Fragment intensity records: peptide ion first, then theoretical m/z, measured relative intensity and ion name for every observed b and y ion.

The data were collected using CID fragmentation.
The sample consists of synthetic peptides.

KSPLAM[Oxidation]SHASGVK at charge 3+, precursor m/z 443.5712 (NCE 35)
m=147.113 h=36 <y1>
m=152.105 h=1 <y3++>
m=157.097 h=4 <b3++>
m=216.134 h=57 <b2>
m=231.140 h=1 <y5++>
m=246.181 h=4 <y2>
m=249.158 h=1 <b5++>
m=299.669 h=10 <y6++>
m=303.203 h=21 <y3>
m=313.187 h=2 <b3>
m=343.185 h=16 <y7++>
m=366.191 h=9 <b7++>
m=390.235 h=31 <y4>
m=416.703 h=286 <y8++>
m=426.271 h=64 <b4>
m=434.721 h=61 <b8++>
m=452.221 h=41 <y9++>
m=461.272 h=58 <y5>
m=470.239 h=13 <b9++>
m=497.308 h=13 <b5>
m=508.763 h=51 <y10++>
m=513.755 h=9 <b10++>
m=542.266 h=31 <b11++>
m=557.290 h=999 <y11++>
m=598.331 h=26 <y6>
m=600.806 h=717 <y12++>
m=644.344 h=5 <b6>
m=685.363 h=48 <y7>
m=731.376 h=5 <b7>
m=832.398 h=19 <y8>
m=868.435 h=3 <b8>
m=903.435 h=51 <y9>
m=939.472 h=1 <b9>
m=1016.519 h=4 <y10>
m=1026.504 h=1 <b10>

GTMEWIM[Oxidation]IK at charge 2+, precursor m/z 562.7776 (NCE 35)
m=159.076 h=3 <b2>
m=260.197 h=87 <y2>
m=290.117 h=29 <b3>
m=353.701 h=7 <y5++>
m=407.232 h=593 <y3>
m=418.223 h=14 <y6++>
m=419.159 h=219 <b4>
m=483.743 h=999 <y7++>
m=520.316 h=615 <y4>
m=534.267 h=53 <y8++>
m=605.239 h=279 <b5>
m=706.396 h=758 <y5>
m=718.323 h=274 <b6>
m=835.438 h=438 <y6>
m=865.358 h=85 <b7>
m=966.479 h=134 <y7>
m=978.442 h=135 <b8>
m=1067.526 h=1 <y8>

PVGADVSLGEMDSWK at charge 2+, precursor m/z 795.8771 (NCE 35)
m=254.150 h=77 <b3>
m=325.187 h=86 <b4>
m=333.192 h=43 <y2>
m=420.224 h=171 <y3>
m=440.214 h=314 <b5>
m=483.223 h=10 <y8++>
m=535.251 h=104 <y4>
m=539.282 h=208 <b6>
m=576.274 h=123 <y10++>
m=626.314 h=94 <b7>
m=666.292 h=194 <y5>
m=669.306 h=16 <y12++>
m=739.398 h=141 <b8>
m=747.351 h=44 <y14++>
m=852.356 h=737 <y7>
m=925.463 h=100 <b10>
m=965.440 h=328 <y8>
m=1052.472 h=999 <y9>
m=1056.503 h=50 <b11>
m=1151.540 h=344 <y10>
m=1171.530 h=189 <b12>
m=1258.562 h=44 <b13>
m=1266.567 h=272 <y11>
m=1337.604 h=63 <y12>
m=1394.626 h=524 <y13>
m=1444.641 h=48 <b14>
m=1493.694 h=27 <y14>

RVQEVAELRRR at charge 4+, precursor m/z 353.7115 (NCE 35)
m=163.112 h=1 <y3+++>
m=166.114 h=1 <y2++>
m=175.119 h=13 <y1>
m=192.621 h=35 <b3++>
m=200.807 h=21 <y4+++>
m=244.164 h=4 <y3++>
m=256.177 h=84 <b2>
m=257.143 h=55 <b4++>
m=267.500 h=52 <y6+++>
m=300.523 h=146 <y7+++>
m=300.706 h=146 <y4++>
m=306.677 h=41 <b5++>
m=331.220 h=5 <y2>
m=342.195 h=36 <b6++>
m=361.209 h=1 <b9+++>
m=365.228 h=67 <y5++>
m=384.235 h=74 <b3>
m=386.223 h=9 <y9+++>
m=400.746 h=999 <y6++>
m=406.717 h=4 <b7++>
m=413.242 h=8 <b10+++>
m=419.246 h=5 <y10+++>
m=450.280 h=168 <y7++>
m=463.259 h=1 <b8++>
m=487.321 h=1 <y3>
m=513.278 h=210 <b4>
m=514.802 h=190 <y8++>
m=541.309 h=1 <b9++>
m=600.405 h=1 <y4>
m=612.346 h=10 <b5>
m=619.360 h=1 <b10++>
m=628.365 h=1 <y10++>
m=683.383 h=1 <b6>
m=729.448 h=1 <y5>
m=812.426 h=1 <b7>

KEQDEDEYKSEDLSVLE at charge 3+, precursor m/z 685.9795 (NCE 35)
m=251.119 h=1 <b4++>
m=258.145 h=2 <b2>
m=261.145 h=76 <y2>
m=360.213 h=7 <y3>
m=373.154 h=1 <b6++>
m=386.203 h=2 <b3>
m=447.245 h=20 <y4>
m=501.230 h=5 <b4>
m=510.266 h=3 <y9++>
m=519.207 h=4 <b8++>
m=560.329 h=18 <y5>
m=583.254 h=15 <b9++>
m=626.770 h=7 <b10++>
m=630.273 h=14 <b5>
m=656.319 h=2 <y11++>
m=675.356 h=10 <y6>
m=691.291 h=3 <b11++>
m=745.300 h=5 <b6>
m=748.805 h=13 <b12++>
m=778.354 h=7 <y13++>
m=804.399 h=9 <y7>
m=805.347 h=105 <b13++>
m=835.868 h=2 <y14++>
m=848.863 h=96 <b14++>
m=874.342 h=7 <b7>
m=891.431 h=10 <y8>
m=898.397 h=999 <b15++>
m=954.939 h=647 <b16++>
m=964.418 h=13 <y16++>
m=1019.526 h=1 <y9>
m=1037.406 h=14 <b8>
m=1165.501 h=1 <b9>
m=1182.589 h=1 <y10>
m=1252.533 h=1 <b10>
m=1555.701 h=1 <y13>

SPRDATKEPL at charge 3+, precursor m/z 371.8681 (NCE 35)
m=132.102 h=54 <y1>
m=171.100 h=5 <b3++>
m=185.092 h=12 <b2>
m=228.614 h=195 <b4++>
m=229.155 h=195 <y2>
m=243.650 h=4 <y4++>
m=264.132 h=163 <b5++>
m=294.174 h=150 <y5++>
m=314.656 h=64 <b6++>
m=329.692 h=23 <y6++>
m=341.193 h=18 <b3>
m=358.197 h=25 <y3>
m=378.704 h=24 <b7++>
m=387.206 h=3 <y7++>
m=443.225 h=227 <b8++>
m=456.220 h=66 <b4>
m=465.256 h=94 <y8++>
m=486.292 h=129 <y4>
m=491.751 h=999 <b9++>
m=513.783 h=288 <y9++>
m=527.257 h=55 <b5>
m=587.340 h=143 <y5>
m=628.305 h=25 <b6>
m=658.377 h=24 <y6>
m=756.400 h=6 <b7>
m=773.404 h=1 <y7>
m=885.442 h=1 <b8>

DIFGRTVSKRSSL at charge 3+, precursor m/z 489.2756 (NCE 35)
m=219.134 h=3 <y2>
m=229.118 h=135 <b2>
m=231.637 h=3 <y4++>
m=295.158 h=1 <b5++>
m=295.685 h=5 <y5++>
m=306.166 h=2 <y3>
m=339.201 h=50 <y6++>
m=376.187 h=28 <b3>
m=395.216 h=6 <b7++>
m=433.208 h=14 <b4>
m=438.732 h=5 <b8++>
m=439.259 h=14 <y8++>
m=462.267 h=48 <y4>
m=517.309 h=13 <y9++>
m=545.820 h=313 <y10++>
m=589.309 h=15 <b5>
m=590.362 h=34 <y5>
m=619.354 h=999 <y11++>
m=624.346 h=16 <b11++>
m=667.862 h=19 <b12++>
m=675.896 h=17 <y12++>
m=677.394 h=270 <y6>
m=690.357 h=25 <b6>
m=776.462 h=11 <y7>
m=789.425 h=18 <b7>
m=876.457 h=4 <b8>
m=877.510 h=7 <y8>
m=1004.552 h=1 <b9>
m=1033.611 h=1 <y9>
m=1237.701 h=1 <y11>

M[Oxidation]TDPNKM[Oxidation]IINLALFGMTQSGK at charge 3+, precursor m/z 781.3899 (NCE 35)
m=249.090 h=20 <b2>
m=291.166 h=129 <y3>
m=326.160 h=23 <y6++>
m=352.158 h=12 <b6++>
m=364.117 h=25 <b3>
m=419.225 h=83 <y4>
m=425.675 h=31 <b7++>
m=428.205 h=50 <y8++>
m=461.170 h=56 <b4>
m=482.217 h=72 <b8++>
m=520.266 h=296 <y10++>
m=520.273 h=296 <y5>
m=575.213 h=109 <b5>
m=595.781 h=113 <b10++>
m=633.829 h=182 <y12++>
m=651.313 h=303 <y6>
m=652.323 h=535 <b11++>
m=687.841 h=566 <b12++>
m=690.371 h=296 <y13++>
m=703.308 h=289 <b6>
m=708.334 h=863 <y7>
m=744.383 h=999 <b13++>
m=746.913 h=373 <y14++>
m=820.431 h=175 <y15++>
m=846.428 h=453 <b15++>
m=855.403 h=524 <y8>
m=884.478 h=256 <y16++>
m=911.949 h=182 <b16++>
m=941.500 h=165 <y17++>
m=962.472 h=479 <b17++>
m=963.427 h=262 <b8>
m=968.487 h=313 <y9>
m=990.026 h=122 <y18++>
m=1026.502 h=736 <b18++>
m=1039.524 h=228 <y10>
m=1047.540 h=157 <y19++>
m=1076.511 h=84 <b9>
m=1098.064 h=67 <y20++>
m=1098.529 h=321 <b20++>
m=1152.608 h=25 <y11>
m=1190.554 h=58 <b10>
m=1266.651 h=8 <y12>
m=1303.638 h=41 <b11>
m=1374.676 h=22 <b12>
m=1487.760 h=25 <b13>
m=1634.828 h=7 <b14>
m=1639.855 h=3 <y15>

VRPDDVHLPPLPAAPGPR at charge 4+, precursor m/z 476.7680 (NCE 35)
m=175.119 h=4 <y1>
m=177.118 h=1 <b3++>
m=213.627 h=191 <y4++>
m=249.145 h=34 <y5++>
m=256.177 h=1 <b2>
m=272.172 h=12 <y2>
m=273.808 h=1 <b7+++>
m=311.503 h=1 <b8+++>
m=329.193 h=42 <y3>
m=333.190 h=503 <y7++>
m=343.854 h=6 <b9+++>
m=376.205 h=107 <b10+++>
m=389.732 h=1 <y8++>
m=410.209 h=2 <b7++>
m=413.900 h=29 <b11+++>
m=426.246 h=526 <y4>
m=438.259 h=2 <y9++>
m=441.263 h=19 <y13+++>
m=446.251 h=440 <b12+++>
m=466.751 h=7 <b8++>
m=468.257 h=6 <b4>
m=469.930 h=13 <b13+++>
m=486.785 h=2 <y10++>
m=493.609 h=553 <b14+++>
m=497.283 h=65 <y5>
m=515.277 h=124 <b9++>
m=525.960 h=10 <b15+++>
m=544.967 h=5 <b16+++>
m=563.804 h=11 <b10++>
m=568.320 h=41 <y6>
m=583.283 h=23 <b5>
m=602.332 h=1 <y17+++>
m=611.856 h=1 <y12++>
m=620.346 h=999 <b11++>
m=665.373 h=86 <y7>
m=668.872 h=1 <b12++>
m=682.352 h=1 <b6>
m=704.391 h=478 <b13++>
m=739.909 h=339 <b14++>
m=778.457 h=1 <y8>
m=816.946 h=1 <b16++>
m=819.411 h=1 <b7>
m=932.495 h=11 <b8>
m=1029.548 h=1 <b9>
m=1239.684 h=1 <b11>

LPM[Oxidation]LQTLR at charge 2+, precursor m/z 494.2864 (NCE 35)
m=175.119 h=19 <y1>
m=211.144 h=24 <b2>
m=259.158 h=1 <y4++>
m=288.203 h=32 <y2>
m=358.180 h=15 <b3>
m=389.218 h=153 <y6++>
m=389.251 h=153 <y3>
m=437.744 h=999 <y7++>
m=471.264 h=30 <b4>
m=517.309 h=88 <y4>
m=599.322 h=21 <b5>
m=630.393 h=79 <y5>
m=700.370 h=22 <b6>
m=777.429 h=131 <y6>
m=813.454 h=11 <b7>
m=874.482 h=26 <y7>

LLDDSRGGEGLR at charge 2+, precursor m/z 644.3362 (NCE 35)
m=227.175 h=23 <b2>
m=288.203 h=6 <y2>
m=342.202 h=8 <b3>
m=345.224 h=156 <y3>
m=372.709 h=7 <y7++>
m=379.196 h=1 <b7++>
m=407.706 h=17 <b8++>
m=416.225 h=999 <y8++>
m=457.229 h=12 <b4>
m=472.228 h=1 <b9++>
m=473.739 h=397 <y9++>
m=474.267 h=397 <y4>
m=500.738 h=3 <b10++>
m=531.252 h=82 <y10++>
m=531.289 h=82 <y5>
m=544.261 h=22 <b5>
m=557.280 h=2 <b11++>
m=587.794 h=17 <y11++>
m=588.310 h=163 <y6>
m=700.362 h=50 <b6>
m=744.411 h=4 <y7>
m=757.384 h=5 <b7>
m=814.405 h=40 <b8>
m=831.443 h=6 <y8>
m=943.448 h=152 <b9>
m=946.470 h=4 <y9>
m=1000.469 h=23 <b10>
m=1061.497 h=3 <y10>
m=1113.553 h=73 <b11>

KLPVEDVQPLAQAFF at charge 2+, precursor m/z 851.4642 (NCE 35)
m=242.186 h=4 <b2>
m=313.155 h=69 <y2>
m=339.239 h=2 <b3>
m=384.192 h=33 <y3>
m=391.226 h=2 <b7++>
m=438.307 h=33 <b4>
m=455.256 h=1 <b8++>
m=503.782 h=3 <b9++>
m=512.250 h=116 <y4>
m=560.324 h=3 <b10++>
m=567.350 h=44 <b5>
m=583.287 h=56 <y5>
m=595.843 h=48 <b11++>
m=659.872 h=77 <b12++>
m=682.377 h=36 <b6>
m=695.390 h=561 <b13++>
m=696.372 h=35 <y6>
m=768.925 h=887 <b14++>
m=781.445 h=299 <b7>
m=793.424 h=920 <y7>
m=909.504 h=999 <b8>
m=921.483 h=165 <y8>
m=1006.557 h=18 <b9>
m=1020.551 h=18 <y9>
m=1119.641 h=227 <b10>
m=1135.578 h=32 <y10>
m=1190.678 h=404 <b11>
m=1264.621 h=61 <y11>
m=1318.737 h=222 <b12>
m=1363.689 h=1 <y12>
m=1389.774 h=189 <b13>
m=1460.742 h=173 <y13>
m=1536.842 h=2 <b14>
m=1573.826 h=3 <y14>

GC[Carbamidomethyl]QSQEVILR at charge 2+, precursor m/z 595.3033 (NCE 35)
m=175.119 h=112 <y1>
m=218.059 h=166 <b2>
m=288.203 h=559 <y2>
m=346.118 h=106 <b3>
m=401.287 h=999 <y3>
m=433.150 h=114 <b4>
m=486.777 h=363 <y8++>
m=500.355 h=301 <y4>
m=561.209 h=161 <b5>
m=566.793 h=174 <y9++>
m=629.398 h=410 <y5>
m=690.251 h=151 <b6>
m=757.457 h=233 <y6>
m=789.320 h=462 <b7>
m=844.489 h=677 <y7>
m=902.404 h=519 <b8>
m=972.547 h=539 <y8>
m=1015.488 h=414 <b9>